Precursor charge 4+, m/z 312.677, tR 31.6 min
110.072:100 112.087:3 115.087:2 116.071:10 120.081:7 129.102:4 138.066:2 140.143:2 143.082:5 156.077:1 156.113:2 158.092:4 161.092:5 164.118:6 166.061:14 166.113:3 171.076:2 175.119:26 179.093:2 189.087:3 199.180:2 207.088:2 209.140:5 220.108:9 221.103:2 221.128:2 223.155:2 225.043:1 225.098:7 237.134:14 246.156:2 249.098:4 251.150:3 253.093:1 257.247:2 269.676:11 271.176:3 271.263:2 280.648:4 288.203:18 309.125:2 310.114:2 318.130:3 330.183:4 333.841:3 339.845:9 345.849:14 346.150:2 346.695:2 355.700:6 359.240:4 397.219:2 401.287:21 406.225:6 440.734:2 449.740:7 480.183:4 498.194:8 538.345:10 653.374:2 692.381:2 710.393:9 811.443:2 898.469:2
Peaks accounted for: 110.072: imm(H), 112.087: imm(R-NH3), 158.092: y1-NH3, 161.092: int. ST-CO, 171.076: int. ST-H2O, 175.119: y1, 189.087: int. ST, 207.088: int. HS-H2O, 209.140: int. VH-CO, 223.155: int. HL-CO, 225.098: int. HS, 237.134: int. VH, 251.150: int. HL, 253.093: int. DH, 269.676: y4++, 271.176: y2-NH3, 288.203: y2, 310.114: int. GDH, 345.849: y9+++, 346.695: y6-H2O++, 355.700: y6++, 397.219: y7-H2O++, 401.287: y3, 406.225: y7++, 440.734: y8-H2O++, 449.740: y8++, 538.345: y4, 653.374: y5, 692.381: y6-H2O, 710.393: y6, 811.443: y7, 898.469: y8
Peptide candidates:
1. LVHSTGDHLLR - very high, 99%
Calculated mass: 1246.6782 Da | Observed mass: 1246.679 Da

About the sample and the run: Organism(s): Synechococcus elongatus PCC 7942 = FACHB-805. Conditions of this sample: strain: PCC 7942; material: isolated thylakoid membranes; genotype: wild type; medium: BG11; treatment: growth light (40 µmol photons m-2 s-1); time: 14 days. Protease for the digest: trypsin. What were the spectra measured on? Q Exactive.